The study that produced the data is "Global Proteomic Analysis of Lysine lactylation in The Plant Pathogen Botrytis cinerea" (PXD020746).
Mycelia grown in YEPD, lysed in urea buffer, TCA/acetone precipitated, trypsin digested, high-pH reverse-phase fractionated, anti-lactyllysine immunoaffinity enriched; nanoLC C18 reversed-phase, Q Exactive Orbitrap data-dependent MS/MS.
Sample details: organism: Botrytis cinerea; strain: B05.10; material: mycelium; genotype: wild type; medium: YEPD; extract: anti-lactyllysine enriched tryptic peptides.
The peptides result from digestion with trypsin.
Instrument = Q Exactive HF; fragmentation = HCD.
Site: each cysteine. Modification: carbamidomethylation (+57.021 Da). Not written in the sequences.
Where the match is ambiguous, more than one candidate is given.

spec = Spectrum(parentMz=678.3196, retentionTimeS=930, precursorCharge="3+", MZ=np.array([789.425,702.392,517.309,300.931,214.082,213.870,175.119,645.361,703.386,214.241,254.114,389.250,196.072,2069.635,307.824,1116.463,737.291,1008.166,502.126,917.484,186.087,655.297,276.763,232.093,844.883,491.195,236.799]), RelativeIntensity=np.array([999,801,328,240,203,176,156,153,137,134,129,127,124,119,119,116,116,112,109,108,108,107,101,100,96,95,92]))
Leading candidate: GSSLYAHDNGNQSGQQK[hydroxyisobutyryl]R, probability 90%
Chemical formula: C82H129N29O32
Precursor mass error: +0.6 ppm
Measured neutral mass: 2031.937 Da
Order not fixed by the main ion series: G1-S3, Y5-N11
Fragment ions:
  789.425 y6
  702.392 y5
  517.309 y3
  214.082 b3-H2O
  175.119 y1
  645.361 y4
  389.250 y2
  1116.463 b11
  917.484 y7
  186.087 GQ internal
  232.093 b3
  844.883 y14++